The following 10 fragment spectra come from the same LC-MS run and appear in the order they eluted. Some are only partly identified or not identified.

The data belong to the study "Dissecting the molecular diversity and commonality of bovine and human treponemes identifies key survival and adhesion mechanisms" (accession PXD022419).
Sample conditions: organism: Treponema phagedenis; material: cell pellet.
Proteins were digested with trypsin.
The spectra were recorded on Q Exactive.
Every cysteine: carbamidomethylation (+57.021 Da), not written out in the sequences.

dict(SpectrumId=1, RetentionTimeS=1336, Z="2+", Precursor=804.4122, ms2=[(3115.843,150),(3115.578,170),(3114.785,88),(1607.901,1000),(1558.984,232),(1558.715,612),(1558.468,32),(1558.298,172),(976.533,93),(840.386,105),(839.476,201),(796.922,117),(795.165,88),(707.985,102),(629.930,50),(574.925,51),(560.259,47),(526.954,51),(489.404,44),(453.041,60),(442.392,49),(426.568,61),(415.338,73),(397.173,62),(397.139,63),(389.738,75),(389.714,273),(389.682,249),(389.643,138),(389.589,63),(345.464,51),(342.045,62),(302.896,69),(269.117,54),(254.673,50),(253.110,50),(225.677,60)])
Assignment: STLNSEHAVQSVAHK
Certainty: uncertain, 60%
Ion assignments: y(8) (839.476), y(9) +H (976.533), b(8) (840.386)

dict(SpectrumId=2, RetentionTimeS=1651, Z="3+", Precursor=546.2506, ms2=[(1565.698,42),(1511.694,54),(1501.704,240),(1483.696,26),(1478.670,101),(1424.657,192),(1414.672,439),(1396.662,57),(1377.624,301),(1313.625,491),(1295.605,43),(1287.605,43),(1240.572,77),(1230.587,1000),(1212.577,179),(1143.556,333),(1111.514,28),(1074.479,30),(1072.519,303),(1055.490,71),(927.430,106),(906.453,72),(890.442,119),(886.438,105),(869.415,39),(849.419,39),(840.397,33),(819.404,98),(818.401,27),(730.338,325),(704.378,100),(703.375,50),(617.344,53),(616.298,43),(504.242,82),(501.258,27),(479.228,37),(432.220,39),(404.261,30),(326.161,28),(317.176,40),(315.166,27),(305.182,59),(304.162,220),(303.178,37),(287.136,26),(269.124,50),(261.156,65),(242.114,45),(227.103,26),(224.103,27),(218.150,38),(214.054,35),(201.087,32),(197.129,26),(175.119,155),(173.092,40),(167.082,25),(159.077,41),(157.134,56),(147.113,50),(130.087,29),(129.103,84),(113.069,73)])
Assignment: ASTM[Oxidation]SAWRPEAEER
Certainty: secure, 99%
Calculated mass: 1635.7311 Da | Error: -0.7 ppm
Ion assignments: y(1) +R (175.119), y(2) +E (304.162), y(4) +AE (504.242), y(6) +PE (730.338), y(7) +R (886.438), y(8) +W (1072.519), y(9) +A (1143.556), y(10) +S (1230.587), y(11) +M[Oxidation] (1377.624), y(12) +T (1478.670), y(13) +S (1565.698), b(2) +AS (159.077), y(2)-NH3 (287.136), y(7)-NH3 (869.415), y(8)-NH3 (1055.490), y(10)-H2O (1212.577), y(11)-CH4SO (1313.625), y(12)-CH4SO (1414.672), y(13)-CH4SO (1501.704), b(3)-H2O (242.114), int(PE) (227.103), int(SAWR) (501.258)
Probable co-eluting peptide: EAADSALEGAR (2+), giving b(2) (201.087), y(3) (303.178), y(4) (432.220), y(7) (703.375), y(8) (818.401)

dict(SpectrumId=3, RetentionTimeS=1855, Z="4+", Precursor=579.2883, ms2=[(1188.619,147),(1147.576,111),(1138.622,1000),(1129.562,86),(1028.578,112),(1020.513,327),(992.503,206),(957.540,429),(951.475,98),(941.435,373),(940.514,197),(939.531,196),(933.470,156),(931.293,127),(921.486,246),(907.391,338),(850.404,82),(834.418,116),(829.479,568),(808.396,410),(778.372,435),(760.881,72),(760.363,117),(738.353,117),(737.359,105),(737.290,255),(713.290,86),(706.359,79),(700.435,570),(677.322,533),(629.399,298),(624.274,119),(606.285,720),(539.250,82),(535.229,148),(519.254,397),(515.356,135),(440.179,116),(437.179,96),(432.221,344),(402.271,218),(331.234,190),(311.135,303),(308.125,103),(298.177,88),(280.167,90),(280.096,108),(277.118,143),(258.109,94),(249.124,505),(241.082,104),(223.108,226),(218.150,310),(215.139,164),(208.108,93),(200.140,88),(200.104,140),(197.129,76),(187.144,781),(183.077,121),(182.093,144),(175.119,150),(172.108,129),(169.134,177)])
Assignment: FEPDHSPSTKPVTITASSGAER
Certainty: probable, 90%
Calculated mass: 2313.1237 Da | Error: +0.2 ppm
Ion assignments: y(1) +R (175.119), y(4) +GAE (432.221), y(5) +S (519.254), y(6) +S (606.285), y(7) +A (677.322), y(8) +T (778.372), y(10) +TI (992.503), y(12) +PV (1188.619), b(2) +FE (277.118), b(6) (713.290), y(8)-H2O (760.363), a(2) (249.124), int(GAE) (258.109), int(PVT-H2O) (280.167), int(PVT) (298.177), int(PDHS) (437.179)
Probable co-eluting peptide: QAQEANLALAK (2+), giving b(2) (200.104), y(2) (218.150), y(3) (331.234), y(4) (402.271), y(5) (515.356), y(6) (629.399), y(7) (700.435), y(8) (829.479), y(9) (957.540), y(10) (1028.578)

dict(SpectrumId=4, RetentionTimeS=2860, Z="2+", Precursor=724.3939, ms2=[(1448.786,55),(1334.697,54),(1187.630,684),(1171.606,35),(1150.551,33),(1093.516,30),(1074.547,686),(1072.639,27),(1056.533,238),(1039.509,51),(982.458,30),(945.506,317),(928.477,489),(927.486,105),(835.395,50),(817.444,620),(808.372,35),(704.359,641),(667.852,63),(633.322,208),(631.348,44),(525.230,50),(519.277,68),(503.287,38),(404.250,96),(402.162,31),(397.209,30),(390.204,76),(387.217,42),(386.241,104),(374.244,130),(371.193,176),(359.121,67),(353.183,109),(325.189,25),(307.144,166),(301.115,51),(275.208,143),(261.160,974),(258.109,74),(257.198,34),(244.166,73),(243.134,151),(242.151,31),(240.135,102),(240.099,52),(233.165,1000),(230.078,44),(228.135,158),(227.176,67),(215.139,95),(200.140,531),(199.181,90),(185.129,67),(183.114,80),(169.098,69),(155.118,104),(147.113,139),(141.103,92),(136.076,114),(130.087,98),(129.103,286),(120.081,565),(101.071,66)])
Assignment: LFLEQLANDEKK
Certainty: secure, 99%
Calculated mass: 1446.7718 Da | Error: +1.0 ppm
Ion assignments: y(1) +K (147.113), y(2) +K (275.208), y(3) +E (404.250), y(4) +D (519.277), y(5) +N (633.322), y(6) +A (704.359), y(7) +L (817.444), y(8) +Q (945.506), y(9) +E (1074.547), y(10) +L (1187.630), y(11) +F (1334.697), y(11)²⁺ (667.852), b(2) +LF (261.160), b(3) +L (374.244), b(4) +E (503.287), b(5) +Q (631.348), y(1)-H2O (129.103), y(1)-NH3 (130.087), y(2)-H2O (257.198), y(3)-H2O (386.241), y(8)-H2O (927.486), y(8)-NH3 (928.477), y(9)-H2O (1056.533), a(2) (233.165), int(LA) (185.129), int(LE-CO) (215.139), int(ND) (230.078), int(EQ-H2O) (240.099), int(QL) (242.151), int(LE) (243.134), int(EQ) (258.109), int(AND) (301.115), int(LEQ-H2O) (353.183), int(NDE) (359.121), int(LEQ) (371.193), int(FLE) (390.204), imm Q (101.071), imm F (120.081)

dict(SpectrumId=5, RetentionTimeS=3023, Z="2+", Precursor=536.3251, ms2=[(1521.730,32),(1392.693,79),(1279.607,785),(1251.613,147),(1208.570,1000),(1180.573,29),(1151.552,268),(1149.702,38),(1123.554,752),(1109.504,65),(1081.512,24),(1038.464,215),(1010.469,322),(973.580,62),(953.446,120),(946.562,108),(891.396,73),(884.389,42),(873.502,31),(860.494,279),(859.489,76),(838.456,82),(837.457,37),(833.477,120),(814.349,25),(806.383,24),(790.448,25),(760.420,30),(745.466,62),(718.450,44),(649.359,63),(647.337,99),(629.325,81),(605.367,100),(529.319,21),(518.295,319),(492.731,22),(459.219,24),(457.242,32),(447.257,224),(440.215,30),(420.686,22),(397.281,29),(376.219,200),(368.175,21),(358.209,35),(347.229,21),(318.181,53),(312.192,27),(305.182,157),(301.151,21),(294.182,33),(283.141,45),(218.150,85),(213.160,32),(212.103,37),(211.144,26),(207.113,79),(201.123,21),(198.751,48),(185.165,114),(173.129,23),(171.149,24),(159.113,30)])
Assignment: VLDGINLTVK
Certainty: uncertain, 60%
Ion assignments: y(3) +TVK (347.229), y(8) (859.489), b(2) +VL (213.160), a(2) (185.165)

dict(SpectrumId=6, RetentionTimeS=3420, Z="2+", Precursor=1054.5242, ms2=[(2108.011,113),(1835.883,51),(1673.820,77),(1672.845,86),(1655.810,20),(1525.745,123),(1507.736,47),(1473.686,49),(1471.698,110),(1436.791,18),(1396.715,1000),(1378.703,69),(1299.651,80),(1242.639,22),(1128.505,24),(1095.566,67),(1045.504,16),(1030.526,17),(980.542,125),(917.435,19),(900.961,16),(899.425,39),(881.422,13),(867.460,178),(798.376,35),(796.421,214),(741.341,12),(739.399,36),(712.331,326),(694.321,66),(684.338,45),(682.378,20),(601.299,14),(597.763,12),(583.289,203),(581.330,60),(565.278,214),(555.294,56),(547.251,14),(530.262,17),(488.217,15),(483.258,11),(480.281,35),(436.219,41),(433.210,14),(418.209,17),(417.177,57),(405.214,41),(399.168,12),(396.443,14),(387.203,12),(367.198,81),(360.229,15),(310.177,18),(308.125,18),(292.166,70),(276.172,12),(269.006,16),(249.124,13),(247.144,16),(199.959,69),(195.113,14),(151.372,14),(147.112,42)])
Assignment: SGYKFEPGFDIAGGTTLGYK
Certainty: secure, 99%
Calculated mass: 2107.0262 Da | Error: +3.6 ppm
Ion assignments: y(1) +K (147.112), y(2) +Y (310.177), y(3) +G (367.198), y(4) +L (480.281), y(5) +T (581.330), y(6) +T (682.378), y(7) +G (739.399), y(8) +G (796.421), y(9) +A (867.460), y(10) +I (980.542), y(11) +D (1095.566), y(12) +F (1242.639), y(13) +G (1299.651), y(14) +P (1396.715), y(15) +E (1525.745), y(17)²⁺ +KF (900.961), b(3) +SGY (308.125), b(4) +K (436.219), b(5) +F (583.289), b(6) +E (712.331), b(10) (1128.505), y(2)-H2O (292.166), y(14)-H2O (1378.703), y(15)-H2O (1507.736), y(16)-NH3 (1655.810), b(4)-H2O (418.209), b(5)-H2O (565.278), b(6)-H2O (694.321), a(5) (555.294), a(6) (684.338), prec-H2O²⁺ (1045.504), int(KF) (276.172), int(KFE-H2O) (387.203), int(KFE) (405.214), int(PGFD) (417.177), int(GFDI) (433.210), int(PGFDI) (530.262), int(PGFDIA) (601.299)

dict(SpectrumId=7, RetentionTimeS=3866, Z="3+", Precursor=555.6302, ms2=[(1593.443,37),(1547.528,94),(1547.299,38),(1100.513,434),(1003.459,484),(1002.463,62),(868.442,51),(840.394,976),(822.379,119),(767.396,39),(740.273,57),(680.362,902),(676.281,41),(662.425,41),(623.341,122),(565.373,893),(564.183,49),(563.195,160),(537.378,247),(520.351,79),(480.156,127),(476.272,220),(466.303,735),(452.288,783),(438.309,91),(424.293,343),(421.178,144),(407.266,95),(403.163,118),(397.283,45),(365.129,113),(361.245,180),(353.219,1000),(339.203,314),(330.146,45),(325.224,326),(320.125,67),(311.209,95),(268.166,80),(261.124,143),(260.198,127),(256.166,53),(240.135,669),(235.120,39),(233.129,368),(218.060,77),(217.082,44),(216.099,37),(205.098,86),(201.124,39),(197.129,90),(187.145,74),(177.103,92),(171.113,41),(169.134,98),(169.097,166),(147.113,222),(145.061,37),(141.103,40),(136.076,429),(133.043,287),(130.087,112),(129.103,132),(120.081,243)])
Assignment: VPAALIPYCGFDTIK
Certainty: secure, 99%
Calculated mass: 1663.8644 Da | Error: +2.6 ppm
Ion assignments: y(1) +K (147.113), y(2) +I (260.198), y(3) +T (361.245), y(4) +D (476.272), y(5) +F (623.341), y(6) +G (680.362), y(7) +C (840.394), y(8) +Y (1003.459), y(9) +P (1100.513), b(2) +VP (197.129), b(3) +A (268.166), b(4) +A (339.203), b(5) +L (452.288), b(6) +I (565.373), b(7) +P (662.425), y(1)-H2O (129.103), y(1)-NH3 (130.087), y(7)-H2O (822.379), a(2) (169.134), a(4) (311.209), a(5) (424.293), a(6) (537.378), int(PA-CO) (141.103), int(PA) (169.097), int(GF-CO) (177.103), int(GF) (205.098), int(DT) (217.082), int(CG) (218.060), int(PY-CO) (233.129), int(PAA) (240.135), int(AAL) (256.166), int(PY) (261.124), int(GFD) (320.125), int(PAAL) (353.219), int(CGF) (365.129), int(PAALI) (466.303), int(CGFD) (480.156), int(PYCGFD) (740.273), imm F (120.081), imm C(cam) (133.043), imm Y (136.076)

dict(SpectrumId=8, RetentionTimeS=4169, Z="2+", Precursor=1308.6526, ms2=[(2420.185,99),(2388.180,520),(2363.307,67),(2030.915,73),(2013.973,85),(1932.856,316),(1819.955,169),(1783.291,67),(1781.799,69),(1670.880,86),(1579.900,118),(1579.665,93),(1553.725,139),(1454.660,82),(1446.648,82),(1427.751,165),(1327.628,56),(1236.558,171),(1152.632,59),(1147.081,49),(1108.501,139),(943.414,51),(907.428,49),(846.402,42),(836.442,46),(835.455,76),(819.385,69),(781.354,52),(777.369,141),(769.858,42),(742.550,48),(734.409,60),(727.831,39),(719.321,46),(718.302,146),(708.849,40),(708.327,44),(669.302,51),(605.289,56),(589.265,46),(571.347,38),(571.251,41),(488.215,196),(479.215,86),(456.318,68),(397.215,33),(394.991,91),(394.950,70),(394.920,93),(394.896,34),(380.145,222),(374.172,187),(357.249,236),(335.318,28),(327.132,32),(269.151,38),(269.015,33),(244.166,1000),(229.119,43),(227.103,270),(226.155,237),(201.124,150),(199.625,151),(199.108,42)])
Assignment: EVPEFNTEKDFQFAVTYDVLPK
Certainty: probable, 90%
Calculated mass: 2615.2795 Da | Error: +4.2 ppm
Ion assignments: y(2) +PK (244.166), y(3) +L (357.249), y(4) +V (456.318), y(5) +D (571.347), y(6) +Y (734.409), y(7) +T (835.455), y(10) +FAV (1152.632), y(12) +FQ (1427.751), y(14) +KD (1670.880), y(20) (2388.180), b(2) +EV (229.119), y(2)-H2O (226.155), b(12)-H2O (1446.648), a(2) (201.124), int(PEF) (374.172), int(TYD) (380.145), int(VTYD) (479.215), int(PEFN) (488.215), int(PEFNT) (589.265), int(PEFNTE) (718.302)

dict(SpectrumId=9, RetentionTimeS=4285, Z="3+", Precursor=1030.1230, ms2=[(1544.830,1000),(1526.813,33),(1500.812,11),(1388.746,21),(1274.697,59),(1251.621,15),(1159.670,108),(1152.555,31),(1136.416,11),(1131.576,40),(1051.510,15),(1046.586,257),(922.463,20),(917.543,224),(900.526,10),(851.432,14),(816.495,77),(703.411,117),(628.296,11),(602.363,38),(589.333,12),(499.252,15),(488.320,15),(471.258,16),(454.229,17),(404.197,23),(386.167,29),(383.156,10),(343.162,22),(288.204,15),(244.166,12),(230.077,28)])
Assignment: ADSGAMGGSGSEEFMVESEVGDDTLILCPK
Certainty: uncertain, 60%
Ion assignments: y(2) +PK (244.166), y(3) +C (404.197), y(10) (1131.576), b(13) (1136.416), y(8)-H2O²⁺ (471.258)

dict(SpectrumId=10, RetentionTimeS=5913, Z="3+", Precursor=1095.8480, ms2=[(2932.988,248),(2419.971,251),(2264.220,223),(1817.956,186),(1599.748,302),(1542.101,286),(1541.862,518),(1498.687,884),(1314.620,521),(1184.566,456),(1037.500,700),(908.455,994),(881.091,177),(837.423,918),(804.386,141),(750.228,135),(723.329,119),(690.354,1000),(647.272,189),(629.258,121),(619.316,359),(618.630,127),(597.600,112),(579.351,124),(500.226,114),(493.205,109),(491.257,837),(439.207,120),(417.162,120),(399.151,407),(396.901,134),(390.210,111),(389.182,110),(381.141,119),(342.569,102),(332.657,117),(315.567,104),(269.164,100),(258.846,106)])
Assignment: EESAMVLTDSIVYTFTGQEFEAFAQTNTR
Certainty: probable, 90%
Calculated mass: 3284.5183 Da | Error: +1.2 ppm
Ion assignments: y(3) +NTR (390.210), y(4) +T (491.257), y(5) +Q (619.316), y(6) +A (690.354), y(7) +F (837.423), y(8) +A (908.455), y(9) +E (1037.500), y(10) +F (1184.566), y(13) +GQE (1498.687), y(14) +T (1599.748), b(4) (417.162), b(6) +MV (647.272), b(4)-H2O (399.151), b(6)-H2O (629.258)